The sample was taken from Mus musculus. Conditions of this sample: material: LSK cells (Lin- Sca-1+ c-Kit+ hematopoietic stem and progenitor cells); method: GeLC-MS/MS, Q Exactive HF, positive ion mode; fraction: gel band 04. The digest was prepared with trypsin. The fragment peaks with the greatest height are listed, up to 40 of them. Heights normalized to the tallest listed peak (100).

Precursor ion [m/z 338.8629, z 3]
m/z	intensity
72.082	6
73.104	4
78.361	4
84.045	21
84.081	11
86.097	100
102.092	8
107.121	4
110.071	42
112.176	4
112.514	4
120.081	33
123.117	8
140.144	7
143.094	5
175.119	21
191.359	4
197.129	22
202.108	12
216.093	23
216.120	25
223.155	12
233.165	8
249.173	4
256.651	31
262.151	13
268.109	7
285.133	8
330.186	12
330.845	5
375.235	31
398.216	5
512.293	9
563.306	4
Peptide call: ELLFHISR
Probability correct: 99%
Mods: none | Theoretical neutral mass: 1013.5658 Da | Precursor mass error: +1.0 ppm | Share of listed intensity explained: 63% | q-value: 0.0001 | Source protein: Caspase-8 (Casp8, O89110) | Taxon: Mus musculus | Measured neutral mass: 1013.567 Da | Residues the ladder does not order: E1-L3
Assigned peaks: immonium L/I = 86.097 | immonium H = 110.071 | immonium F = 120.081 | y3 = 375.235 | y4²⁺ = 256.651 | immonium E-H2O = 84.045 | y1 = 175.119 | y2 = 262.151 | y5²⁺ = 330.186 | y4 = 512.293 | internal-FH = 285.133 | internal-LFH = 398.216